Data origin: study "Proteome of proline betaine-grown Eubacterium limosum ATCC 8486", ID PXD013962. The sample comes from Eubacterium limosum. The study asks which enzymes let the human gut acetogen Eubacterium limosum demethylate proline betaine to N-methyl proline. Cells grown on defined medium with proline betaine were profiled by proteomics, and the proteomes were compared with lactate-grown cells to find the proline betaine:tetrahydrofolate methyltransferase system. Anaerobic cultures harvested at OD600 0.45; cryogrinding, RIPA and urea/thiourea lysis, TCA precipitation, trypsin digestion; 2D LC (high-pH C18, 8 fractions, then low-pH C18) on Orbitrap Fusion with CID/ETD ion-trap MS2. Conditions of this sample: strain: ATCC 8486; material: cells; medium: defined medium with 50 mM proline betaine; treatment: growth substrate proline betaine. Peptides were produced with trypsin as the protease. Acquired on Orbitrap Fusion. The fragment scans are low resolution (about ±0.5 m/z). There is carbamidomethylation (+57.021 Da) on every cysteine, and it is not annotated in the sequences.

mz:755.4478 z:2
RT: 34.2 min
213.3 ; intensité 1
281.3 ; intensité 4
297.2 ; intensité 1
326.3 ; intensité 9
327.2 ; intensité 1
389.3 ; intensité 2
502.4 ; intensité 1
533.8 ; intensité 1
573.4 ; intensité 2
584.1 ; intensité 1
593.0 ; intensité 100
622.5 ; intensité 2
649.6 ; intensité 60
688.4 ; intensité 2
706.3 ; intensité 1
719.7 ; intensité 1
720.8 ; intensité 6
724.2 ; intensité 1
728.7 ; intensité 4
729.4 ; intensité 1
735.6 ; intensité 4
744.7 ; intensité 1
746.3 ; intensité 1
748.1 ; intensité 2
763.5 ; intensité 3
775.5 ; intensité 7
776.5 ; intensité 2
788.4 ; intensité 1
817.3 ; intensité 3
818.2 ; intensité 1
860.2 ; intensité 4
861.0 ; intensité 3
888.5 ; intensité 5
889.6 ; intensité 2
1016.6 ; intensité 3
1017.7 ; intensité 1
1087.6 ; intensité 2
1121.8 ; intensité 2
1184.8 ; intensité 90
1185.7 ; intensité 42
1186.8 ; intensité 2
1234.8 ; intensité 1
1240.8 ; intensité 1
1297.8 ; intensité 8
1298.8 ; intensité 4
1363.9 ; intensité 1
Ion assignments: y3 389.3; y4 502.4; y5 573.4; y6 688.4; y7 775.5; y8 888.5; y9 1016.6; y10 1087.6; y11 1184.8; y11(2+) 593.0; y12 1297.8; y12(2+) 649.6; b2 213.3; b3 326.3; b6 622.5; b7 735.6; b11 1121.8; b12 1234.8; b13 1363.9; y7 M+1 776.5; y8 M+1 889.6; y9 M+1 1017.7; y11 M+1 1185.7; y12 M+1 1298.8
Leading candidate: IVIPAQISDALLEK (almost certain, 99%)
Elemental formula: C69H120N16O21
Theoretical neutral mass: 1508.8814 Da
Bonds covered: 12 of 13
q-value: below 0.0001
Neutral mass: 1508.881 Da
Order taken from the database: I1-V2